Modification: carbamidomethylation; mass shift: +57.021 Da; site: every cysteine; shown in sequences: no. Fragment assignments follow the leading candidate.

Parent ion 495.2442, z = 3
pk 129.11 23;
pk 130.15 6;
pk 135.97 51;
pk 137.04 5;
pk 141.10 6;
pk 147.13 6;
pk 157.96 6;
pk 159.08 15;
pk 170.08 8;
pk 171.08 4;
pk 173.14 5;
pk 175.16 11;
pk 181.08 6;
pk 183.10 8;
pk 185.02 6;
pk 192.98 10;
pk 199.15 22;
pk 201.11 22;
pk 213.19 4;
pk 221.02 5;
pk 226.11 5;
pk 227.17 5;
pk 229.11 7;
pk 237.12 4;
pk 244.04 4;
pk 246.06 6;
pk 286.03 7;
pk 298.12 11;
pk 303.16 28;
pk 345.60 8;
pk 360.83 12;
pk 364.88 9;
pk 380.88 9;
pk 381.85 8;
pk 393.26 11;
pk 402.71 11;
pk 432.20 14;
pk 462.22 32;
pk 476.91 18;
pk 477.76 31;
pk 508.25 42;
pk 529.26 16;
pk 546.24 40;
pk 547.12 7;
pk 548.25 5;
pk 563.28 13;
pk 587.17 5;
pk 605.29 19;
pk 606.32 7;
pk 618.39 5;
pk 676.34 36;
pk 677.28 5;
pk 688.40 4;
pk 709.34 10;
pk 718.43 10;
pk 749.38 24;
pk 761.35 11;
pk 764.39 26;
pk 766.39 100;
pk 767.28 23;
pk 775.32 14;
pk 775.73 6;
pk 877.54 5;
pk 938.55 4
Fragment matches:
- y1 +R, 175.16
- y2 +A, 246.06
- y3 +G, 303.16
- y4 +E, 432.20
- y5 +N, 546.24
- y6 +Y, 709.34
- y7 +G, 766.39
- b3 +KTY, 393.26
- b4 +D, 508.25
- b5 +P, 605.29
- b6 +I, 718.43
- b7 +G, 775.32
- b8 +Y, 938.55
- y2-NH3, 229.11
- y5-NH3, 529.26
- b2-NH3, 213.19
- Imm-Y, 135.97
- y5 13C, 547.12
- b5 13C, 606.32
- y7 13C, 767.28
Proposed peptide: KTYDPIGYNEGAR
Probability correct: 99%
Mods: none
Theoretical neutral mass: 1482.7103 Da
Intensity explained: 47%
Cleavages seen: 10 of 12
Observed mass: 1482.711 Da

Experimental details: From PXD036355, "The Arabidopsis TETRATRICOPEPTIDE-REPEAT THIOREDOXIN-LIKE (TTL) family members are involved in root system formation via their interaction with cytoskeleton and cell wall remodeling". This sample is of Arabidopsis thaliana origin. Recorded for this sample: material: seedlings (2-week-old); extract: anti-GFP immunoprecipitate. Proteolysis was carried out with trypsin. The instrument in this experiment was Orbitrap Fusion. Fragment masses are of low resolution, good to about 0.5 m/z.